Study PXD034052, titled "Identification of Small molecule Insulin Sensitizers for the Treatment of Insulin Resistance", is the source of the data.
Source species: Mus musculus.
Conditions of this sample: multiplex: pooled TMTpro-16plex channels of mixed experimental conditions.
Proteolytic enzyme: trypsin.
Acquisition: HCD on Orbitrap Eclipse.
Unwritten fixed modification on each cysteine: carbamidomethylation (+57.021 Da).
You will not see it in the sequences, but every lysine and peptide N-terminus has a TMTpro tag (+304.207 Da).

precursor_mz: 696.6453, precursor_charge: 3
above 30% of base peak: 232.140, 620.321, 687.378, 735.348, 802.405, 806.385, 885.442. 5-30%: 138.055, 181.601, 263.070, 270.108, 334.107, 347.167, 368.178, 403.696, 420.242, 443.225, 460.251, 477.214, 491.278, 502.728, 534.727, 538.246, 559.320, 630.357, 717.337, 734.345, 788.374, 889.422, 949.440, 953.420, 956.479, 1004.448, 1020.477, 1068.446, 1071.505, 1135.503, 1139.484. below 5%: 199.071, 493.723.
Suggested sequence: DAEDAM[Oxidation]DAM[Oxidation]DGAVLDGR
Probability: 0.99
Modified residues: oxidation on M6 and oxidation on M9
Molecular formula: C76[13C]7H135N21[15N]2O35S2
Share of listed intensity explained: 88%
Bonds covered: 15 of 16
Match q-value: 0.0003
Measured neutral mass: 2086.914 Da
Residues whose order the peaks leave open: G16-R17
Peak identities:
m/z 735.348: b4
m/z 806.385: b5
m/z 232.140: y2
m/z 687.378: y7
m/z 802.405: y8
m/z 885.442: y9-CH4SO
m/z 620.321: b3
m/z 460.251: y4
m/z 263.070: internal-M[Oxidation]D
m/z 559.320: y5
m/z 1071.505: y11-CH4SO
m/z 491.278: b2
m/z 956.479: y10-CH4SO
m/z 949.440: y9
m/z 347.167: y3
m/z 334.107: internal-DAM[Oxidation]
m/z 630.357: y6
m/z 420.242: b1
m/z 1068.446: b7
m/z 953.420: b6
m/z 788.374: b5-H2O
m/z 1004.448: b7-CH4SO
m/z 1139.484: b8
m/z 1135.503: y11
m/z 717.337: b4-H2O
m/z 1020.477: y10
m/z 889.422: b6-CH4SO
m/z 443.225: y4-NH3